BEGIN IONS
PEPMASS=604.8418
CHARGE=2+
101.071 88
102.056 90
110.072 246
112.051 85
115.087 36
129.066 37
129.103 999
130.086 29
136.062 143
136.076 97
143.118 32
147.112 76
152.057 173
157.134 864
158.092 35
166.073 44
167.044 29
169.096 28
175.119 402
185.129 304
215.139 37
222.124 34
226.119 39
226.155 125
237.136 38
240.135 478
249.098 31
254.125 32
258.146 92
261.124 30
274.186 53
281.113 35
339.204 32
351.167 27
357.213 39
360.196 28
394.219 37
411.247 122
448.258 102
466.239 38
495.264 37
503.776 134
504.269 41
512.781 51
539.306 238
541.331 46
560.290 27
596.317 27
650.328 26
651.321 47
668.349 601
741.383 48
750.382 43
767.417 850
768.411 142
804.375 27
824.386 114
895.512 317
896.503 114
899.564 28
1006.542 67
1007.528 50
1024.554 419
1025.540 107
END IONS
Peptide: AIEKVEQHVR
Confidence: very high, 99%
Modified residues: none
Formula: C52H89N17O16
Precursor error: +1.4 ppm
Share of listed intensity explained: 66%
Bond coverage: 8 of 9
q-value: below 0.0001
Protein: Succinate-semialdehyde dehydrogenase (NCU00936, V5IQD0)
Protein's organism: Neurospora crassa
Measured neutral mass: 1207.669 Da
Order taken from the database: A1-I2
Annotation:
157.134 a2
767.417 y6
668.349 y5
240.135 EK-H2O internal
1024.554 y8
175.119 y1
895.512 y7
185.129 b2
110.072 imm H
539.306 y4
503.776 y8-H2O 2+
411.247 y3
448.258 y7 2+
258.146 EK internal
102.056 imm E
101.071 imm Q
1006.542 y8-H2O
274.186 y2
512.781 y8 2+
1007.528 y8-NH3
651.321 y5-NH3
541.331 b5
504.269 y8-NH3 2+
357.213 EKV internal
237.136 HV internal
394.219 y3-NH3
158.092 y1-NH3
339.204 EKV-H2O internal

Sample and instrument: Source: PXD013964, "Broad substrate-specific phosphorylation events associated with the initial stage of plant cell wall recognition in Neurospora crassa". Species: Neurospora crassa. Experimental condition: strain: FGSC 2489; genotype: wild type; medium: Vogel's salts, pre-grown on 2% sucrose; treatment: D-galacturonic acid + L-rhamnose; dose: 1 mM each; time: 2 minute. The enzyme used for digestion was trypsin. Source instrument: Q Exactive.